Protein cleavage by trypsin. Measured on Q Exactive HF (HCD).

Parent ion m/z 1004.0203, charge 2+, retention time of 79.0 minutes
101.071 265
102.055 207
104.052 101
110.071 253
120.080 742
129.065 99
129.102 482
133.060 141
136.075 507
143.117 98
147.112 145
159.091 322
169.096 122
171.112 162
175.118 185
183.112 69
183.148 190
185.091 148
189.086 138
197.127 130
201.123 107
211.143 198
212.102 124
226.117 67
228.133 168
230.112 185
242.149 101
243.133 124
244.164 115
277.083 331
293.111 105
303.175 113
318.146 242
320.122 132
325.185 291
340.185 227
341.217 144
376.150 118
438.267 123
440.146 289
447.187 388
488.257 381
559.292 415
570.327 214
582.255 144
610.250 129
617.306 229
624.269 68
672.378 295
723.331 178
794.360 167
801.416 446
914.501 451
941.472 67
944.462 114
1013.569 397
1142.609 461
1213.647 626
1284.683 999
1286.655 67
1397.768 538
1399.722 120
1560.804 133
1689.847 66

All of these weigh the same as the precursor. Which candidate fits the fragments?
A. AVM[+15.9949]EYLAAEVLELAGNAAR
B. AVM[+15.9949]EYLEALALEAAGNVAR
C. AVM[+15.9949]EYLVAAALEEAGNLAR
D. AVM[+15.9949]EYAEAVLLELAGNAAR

The answer is AVM[+15.9949]EYLAAEVLELAGNAAR, option A. Per candidate, the matched b and y ions number 16 for A, 8 for B, 8 for C and 11 for D.

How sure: 0.99
Assignments: y1 = 175.12 | y5 = 488.26 | y6 = 559.29 | y7 = 672.38 | y8 = 801.42 | y9 = 914.50 | y10 = 1013.57 | y11 = 1142.61 | y12 = 1213.65 | y13 = 1284.68 | y14 = 1397.77 | b2 = 171.11 | b3 = 318.15 | b4 = 447.19 | b5 = 610.25 | b6 = 723.33 | a2 = 143.12 | a5 = 582.26 | int AG-28 = 101.07 | int AG = 129.07 | int LAG = 242.15 | int LE = 243.13 | int M[+15.9949]E = 277.08 | int EY = 293.11 | int VM[+15.9949]E = 376.15 | int M[+15.9949]EY = 440.15 | immonium E = 102.06 | immonium M = 104.05 | immonium Y = 136.08